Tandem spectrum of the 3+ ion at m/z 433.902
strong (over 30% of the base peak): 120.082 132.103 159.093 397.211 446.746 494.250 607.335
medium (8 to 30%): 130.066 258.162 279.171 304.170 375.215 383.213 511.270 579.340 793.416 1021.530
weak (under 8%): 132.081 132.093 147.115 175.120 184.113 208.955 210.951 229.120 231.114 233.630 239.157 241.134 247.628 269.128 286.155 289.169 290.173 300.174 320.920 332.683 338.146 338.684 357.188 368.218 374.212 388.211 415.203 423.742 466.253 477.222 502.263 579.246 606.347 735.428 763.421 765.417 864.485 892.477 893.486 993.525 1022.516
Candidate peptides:
1. RAEHIWVEFL (99%)
PTMs: none | Molecular formula: C62H90N16O15 | Calculated mass: 1298.6772 Da | Intensity explained: 83% | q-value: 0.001 | Stretches of unproven order: R1-E3
Assignments: 132.103: y1 +L | 279.171: y2 +F | 357.188: b3 +RAE | 494.250: b4 +H | 247.628: b4^2 | 607.335: b5 +I | 304.170: b5^2 | 793.416: b6 +W | 397.211: b6^2 | 892.477: b7 +V | 446.746: b7^2 | 1021.530: b8 +E | 511.270: b8^2 | 477.222: b4-NH3 | 388.211: b6-H2O^2 | 502.263: b8-H2O^2 | 466.253: a4 | 579.340: a5 | 765.417: a6 | 864.485: a7 | 229.120: internal VE | 258.162: internal WV-CO | 286.155: internal WV | 300.174: internal IW | 338.146: internal AEH | 415.203: internal WVE | 120.082: imm(F) | 159.093: imm(W) | 893.486: b7 M+1

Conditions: The sample was sourced from Arabidopsis thaliana. The sample: strain: Col-0; genotype: wild type; material: seedlings (cotyledons); treatment: lincomycin; time: 6 days after sowing; extract: soluble protein fraction. Protease for the digest: trypsin. Instrument for these spectra: Q Exactive.